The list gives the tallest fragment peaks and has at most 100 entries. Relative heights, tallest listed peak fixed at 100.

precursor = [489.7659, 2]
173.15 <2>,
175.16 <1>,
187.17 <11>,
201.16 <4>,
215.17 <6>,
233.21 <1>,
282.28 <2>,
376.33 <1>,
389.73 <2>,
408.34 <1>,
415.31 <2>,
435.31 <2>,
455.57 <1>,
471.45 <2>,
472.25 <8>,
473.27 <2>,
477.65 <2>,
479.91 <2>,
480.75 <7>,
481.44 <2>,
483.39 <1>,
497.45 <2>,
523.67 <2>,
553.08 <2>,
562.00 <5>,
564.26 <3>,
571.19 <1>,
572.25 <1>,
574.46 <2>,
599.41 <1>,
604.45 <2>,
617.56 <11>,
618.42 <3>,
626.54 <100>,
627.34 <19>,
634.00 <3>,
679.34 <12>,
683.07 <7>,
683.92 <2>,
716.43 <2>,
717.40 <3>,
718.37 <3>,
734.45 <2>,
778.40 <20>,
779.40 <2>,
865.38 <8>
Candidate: ISVDEFLR
ID confidence: confident
Modified residues: none
Chemical formula: C44H71N11O14
Precursor mass error: -1.0 ppm
Cleavages seen: 6 of 7
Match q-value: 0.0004
Peak identities: 175.16 [y(1)] | 201.16 [b(2)] | 282.28 [b(3)-H2O] | 435.31 [y(3)] | 480.75 [parent-H2O^2+] | 564.26 [y(4)] | 679.34 [y(5)] | 778.40 [y(6)] | 779.40 [y(6) isotope] | 865.38 [y(7)]

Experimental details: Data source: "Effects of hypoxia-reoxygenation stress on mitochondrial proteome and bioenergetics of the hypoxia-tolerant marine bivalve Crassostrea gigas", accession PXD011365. Origin (species): Magallana gigas. Conditions of this sample: material: gill mitochondria; extract: phosphoprotein-enriched mitochondrial proteins. Digestion was done with trypsin. The fragment scans are low resolution (about ±0.5 m/z).